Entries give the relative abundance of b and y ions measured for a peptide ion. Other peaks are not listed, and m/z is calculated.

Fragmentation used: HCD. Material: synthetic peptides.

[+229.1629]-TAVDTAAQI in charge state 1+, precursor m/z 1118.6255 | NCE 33
260.16 / 30 y(2)+
331.22 / 200 b(1)+
402.26 / 430 b(2)+
501.32 / 390 b(3)+
616.35 / 999 b(4)+
717.40 / 440 b(5)+
788.44 / 669 b(6)+
859.47 / 539 b(7)+
987.53 / 350 b(8)+

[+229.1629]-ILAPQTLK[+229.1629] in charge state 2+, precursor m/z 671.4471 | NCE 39
343.25 / 999 b(1)+
376.28 / 519 y(1)+
408.26 / 40 y(5)++
456.34 / 989 b(2)+
489.36 / 230 y(2)+
527.38 / 799 b(3)+
590.41 / 280 y(3)+
718.47 / 80 y(4)+
752.49 / 60 b(5)+
815.52 / 849 y(5)+
853.53 / 50 b(6)+
886.56 / 220 y(6)+
966.62 / 20 b(7)+
999.64 / 160 y(7)+

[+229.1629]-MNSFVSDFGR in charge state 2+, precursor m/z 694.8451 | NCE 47
175.12 / 609 y(1)+
232.14 / 100 y(2)+
361.21 / 220 b(1)+
379.21 / 999 y(3)+
475.25 / 220 b(2)+
494.24 / 50 y(4)+
562.29 / 380 b(3)+
581.27 / 30 y(5)+
680.34 / 40 y(6)+
709.35 / 220 b(4)+
808.42 / 40 b(5)+
827.40 / 10 y(7)+
895.45 / 10 b(6)+
914.44 / 20 y(8)+
1010.48 / 40 b(7)+
1028.48 / 20 y(9)+

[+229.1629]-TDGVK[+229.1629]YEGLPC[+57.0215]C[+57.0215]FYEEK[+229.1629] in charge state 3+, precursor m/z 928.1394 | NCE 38
331.22 / 100 b(1)+
376.28 / 689 y(1)+
446.24 / 579 b(2)+
480.30 / 180 b(5)++
503.27 / 150 b(3)+
505.32 / 460 y(2)+
561.83 / 160 b(6)++
602.33 / 160 b(4)+
626.35 / 539 b(7)++
634.36 / 450 y(3)+
654.86 / 999 b(8)++
681.31 / 60 y(8)++
711.41 / 509 b(9)++
759.93 / 40 b(10)++
797.42 / 460 y(4)+
839.95 / 60 b(11)++
919.96 / 100 b(12)++
944.49 / 250 y(5)+
959.59 / 110 b(5)+
993.50 / 40 b(13)++
1091.04 / 50 y(13)++
1104.52 / 220 y(6)+
1122.66 / 50 b(6)+
1139.55 / 40 b(15)++
1169.09 / 80 y(15)++
1251.70 / 120 b(7)+
1264.55 / 130 y(7)+
1308.72 / 190 b(8)+
1361.61 / 509 y(8)+
1421.80 / 140 b(9)+
1531.71 / 60 y(10)+
1660.75 / 30 y(11)+
1823.82 / 20 y(12)+

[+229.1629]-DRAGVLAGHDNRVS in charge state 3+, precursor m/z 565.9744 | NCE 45
106.05 / 30 y(1)+
251.15 / 150 b(2)++
315.18 / 170 b(4)++
345.20 / 150 b(1)+
361.22 / 70 y(3)+
364.18 / 210 y(6)++
364.72 / 100 b(5)++
392.69 / 70 y(7)++
421.26 / 150 b(6)++
456.78 / 190 b(7)++
475.26 / 999 y(4)+
485.29 / 609 b(8)++
501.30 / 40 b(2)+
553.82 / 170 b(9)++
590.29 / 260 y(5)+
611.33 / 380 b(10)++
629.36 / 90 b(4)+
668.35 / 190 b(11)++
676.36 / 80 y(13)++
727.35 / 70 y(6)+
728.43 / 150 b(5)+
784.37 / 260 y(7)+
841.51 / 100 b(6)+
855.41 / 260 y(8)+
912.55 / 70 b(7)+
968.49 / 110 y(9)+
969.57 / 160 b(8)+

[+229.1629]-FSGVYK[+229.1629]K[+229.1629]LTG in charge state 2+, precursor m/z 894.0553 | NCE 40
377.24 / 999 b(1)+
464.27 / 420 b(2)+
521.29 / 729 b(3)+
620.36 / 649 b(4)+
647.43 / 609 y(4)+
749.47 / 799 b(7)++
783.42 / 440 b(5)+
806.02 / 310 b(8)++
856.54 / 160 b(9)++
1004.69 / 310 y(5)+
1140.68 / 390 b(6)+
1167.75 / 320 y(6)+
1323.84 / 170 y(8)+
1410.87 / 210 y(9)+

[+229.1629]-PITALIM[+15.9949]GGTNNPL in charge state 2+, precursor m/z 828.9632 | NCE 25
229.15 / 999 y(2)+
343.20 / 120 y(3)+
440.31 / 50 b(2)+
541.35 / 40 b(3)+
612.39 / 60 b(4)+
672.33 / 50 y(7)+
725.48 / 180 b(5)+
838.56 / 360 b(6)+
985.60 / 240 b(7)+
1042.62 / 60 b(8)+
1099.64 / 60 b(9)+
1200.69 / 80 b(10)+
1314.73 / 120 b(11)+
1428.77 / 380 b(12)+

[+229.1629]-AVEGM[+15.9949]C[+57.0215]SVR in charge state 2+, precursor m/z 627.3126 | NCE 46
175.12 / 999 y(1)+
274.19 / 130 y(2)+
301.21 / 639 b(1)+
361.22 / 280 y(3)+
400.28 / 410 b(2)+
521.25 / 170 y(4)+
529.32 / 410 b(3)+
586.34 / 669 b(4)+
733.38 / 50 b(5)+

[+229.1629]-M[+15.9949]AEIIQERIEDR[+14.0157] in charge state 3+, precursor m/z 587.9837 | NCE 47
189.13 / 999 y(1)+
304.16 / 410 y(2)+
351.70 / 140 y(5)++
377.21 / 30 b(1)+
416.22 / 20 y(6)++
433.20 / 120 y(3)+
448.24 / 60 b(2)+
480.25 / 30 y(7)++
536.79 / 30 y(8)++
546.29 / 150 y(4)+
577.29 / 110 b(3)+
593.33 / 80 y(9)++
657.85 / 30 y(10)++
690.37 / 40 b(4)+
693.37 / 110 y(11)++

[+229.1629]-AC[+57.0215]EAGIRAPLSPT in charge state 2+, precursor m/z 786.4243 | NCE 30
217.12 / 587 y(2)+
301.21 / 288 b(1)+
304.15 / 258 y(3)+
461.24 / 144 b(2)+
494.27 / 309 b(7)++
514.29 / 103 y(5)+
529.78 / 237 b(8)++
578.31 / 62 b(9)++
585.32 / 82 y(6)+
590.28 / 350 b(3)+
634.85 / 278 b(10)++
661.32 / 196 b(4)+
678.37 / 999 b(11)++
718.34 / 155 b(5)+
741.43 / 247 y(7)+
831.42 / 175 b(6)+
911.53 / 185 y(9)+
982.57 / 340 y(10)+
987.52 / 113 b(7)+
1111.61 / 155 y(11)+
1268.70 / 124 b(10)+
1271.64 / 299 y(12)+
1355.73 / 330 b(11)+

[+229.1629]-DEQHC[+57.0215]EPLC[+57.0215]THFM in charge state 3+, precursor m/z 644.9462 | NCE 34
150.06 / 60 y(1)+
297.13 / 140 y(2)+
345.20 / 320 b(1)+
370.18 / 390 b(4)++
434.19 / 190 y(3)+
450.20 / 320 b(5)++
453.20 / 30 y(7)++
474.24 / 440 b(2)+
514.72 / 709 b(6)++
535.23 / 50 y(4)+
563.25 / 430 b(7)++
602.30 / 999 b(3)+
619.79 / 270 b(8)++
695.26 / 50 y(5)+
699.80 / 70 b(9)++
739.36 / 290 b(4)+
750.33 / 20 b(10)++
808.35 / 40 y(6)+
899.39 / 60 b(5)+
905.40 / 110 y(7)+
1028.43 / 160 b(6)+
1034.44 / 10 y(8)+
1194.47 / 10 y(9)+
1238.57 / 10 b(8)+

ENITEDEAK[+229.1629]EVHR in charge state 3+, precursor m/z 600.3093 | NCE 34
175.12 / 110 y(1)+
244.09 / 240 b(2)+
312.18 / 70 y(2)+
357.18 / 20 b(3)+
411.25 / 50 y(3)+
449.28 / 50 y(5)++
484.80 / 130 y(6)++
540.29 / 50 y(4)+
549.32 / 240 y(7)++
606.83 / 370 y(8)++
671.35 / 470 y(9)++
721.88 / 999 y(10)++
778.42 / 250 y(11)++
835.44 / 20 y(12)++

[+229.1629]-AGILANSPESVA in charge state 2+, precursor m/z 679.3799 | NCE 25
189.12 / 40 y(2)+
471.31 / 110 b(3)+
502.25 / 140 y(5)+
584.40 / 150 b(4)+
655.43 / 190 b(5)+
769.48 / 290 b(6)+
856.51 / 999 b(7)+
1082.60 / 50 b(9)+
1169.64 / 80 b(10)+

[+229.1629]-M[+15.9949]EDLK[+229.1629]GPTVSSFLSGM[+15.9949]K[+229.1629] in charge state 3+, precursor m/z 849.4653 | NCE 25
376.28 / 126 y(1)+
377.21 / 69 b(1)+
506.25 / 92 b(2)+
546.31 / 230 b(5)++
574.82 / 138 b(6)++
580.33 / 195 y(3)+
621.28 / 505 b(3)+
667.36 / 448 y(4)+
673.87 / 115 b(8)++
723.41 / 436 b(9)++
766.92 / 299 b(10)++
780.45 / 287 y(5)+
810.44 / 218 b(11)++
883.97 / 459 b(12)++
907.02 / 80 y(13)++
927.52 / 115 y(6)+
940.52 / 666 b(13)++
963.56 / 999 y(14)++
984.03 / 230 b(14)++
1012.54 / 92 b(15)++
1014.55 / 138 y(7)+
1021.07 / 115 y(15)++
1085.60 / 92 y(16)++
1086.06 / 149 b(16)++
1101.58 / 299 y(8)+
1200.65 / 69 y(9)+
1398.75 / 80 y(11)+
1455.77 / 92 y(12)+